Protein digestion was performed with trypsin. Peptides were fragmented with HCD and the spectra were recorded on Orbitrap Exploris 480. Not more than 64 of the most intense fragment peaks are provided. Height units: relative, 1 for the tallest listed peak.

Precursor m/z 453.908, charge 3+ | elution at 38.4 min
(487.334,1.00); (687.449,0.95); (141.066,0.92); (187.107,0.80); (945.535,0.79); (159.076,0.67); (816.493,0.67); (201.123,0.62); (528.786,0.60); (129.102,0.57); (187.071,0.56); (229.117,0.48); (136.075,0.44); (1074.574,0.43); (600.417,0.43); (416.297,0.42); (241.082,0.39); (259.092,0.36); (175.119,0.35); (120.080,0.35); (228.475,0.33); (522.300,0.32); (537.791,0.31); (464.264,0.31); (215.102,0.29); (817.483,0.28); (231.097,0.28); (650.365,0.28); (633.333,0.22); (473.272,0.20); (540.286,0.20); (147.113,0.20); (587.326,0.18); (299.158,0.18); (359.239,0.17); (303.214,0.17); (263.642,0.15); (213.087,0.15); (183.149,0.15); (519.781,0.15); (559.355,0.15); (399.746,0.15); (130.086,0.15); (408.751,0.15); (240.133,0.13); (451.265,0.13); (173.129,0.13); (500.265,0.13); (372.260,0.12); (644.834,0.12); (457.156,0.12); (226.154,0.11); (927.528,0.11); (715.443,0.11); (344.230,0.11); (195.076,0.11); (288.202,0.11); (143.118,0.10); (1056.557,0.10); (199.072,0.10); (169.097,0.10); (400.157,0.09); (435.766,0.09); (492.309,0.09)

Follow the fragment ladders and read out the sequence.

Since the precursor at m/z 453.908 has charge 3+, its neutral mass is 1358.702 Da.

y-ion ladder, read starting at the C-terminus, from H2O plus a proton (19.018):
y1 147.113: +128.095 = K
y2 303.214: +156.101 = R
y3 416.297: +113.083 = L/I
y4 487.334: +71.037 = A
y5 600.417: +113.083 = L/I
y6 687.449: +87.032 = S
y7 816.493: +129.044 = E
y8 945.535: +129.042 = E
y9 1074.574: +129.039 = E
Gap between the last y ion and the whole peptide (MH+): 285.14 = a gap that may be E + R, or V + W (this step gives no order)

Combined: <gap 285.14>EEESLALRK. These steps give only the mass of each gap. Any L could be I.

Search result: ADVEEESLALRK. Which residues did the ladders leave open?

ADV accounts for the 285.14 gap (calc. 285.132).
Whole peptide: calculated 1358.704 Da, measured 1358.702.

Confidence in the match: 99%
Ion assignments: 147.11: y1, 303.21: y2, 416.30: y3, 487.33: y4, 600.42: y5, 687.45: y6, 344.23: y6²⁺, 816.49: y7, 408.75: y7²⁺, 945.54: y8, 473.27: y8²⁺, 1074.57: y9, 537.79: y9²⁺, 587.33: y10²⁺, 644.83: y11²⁺, 187.07: b2, 129.10: y1-H2O, 130.09: y1-NH3, 399.75: y7-H2O²⁺, 927.53: y8-H2O, 464.26: y8-H2O²⁺, 1056.56: y9-H2O, 528.79: y9-H2O²⁺, 159.08: a2, 173.13: int. SL-CO, 187.11: int. DV-CO, 201.12: int. SL, 215.10: int. DV, 229.12: int. VE, 231.10: int. EE-CO, 241.08: int. EE-H2O, 259.09: int. EE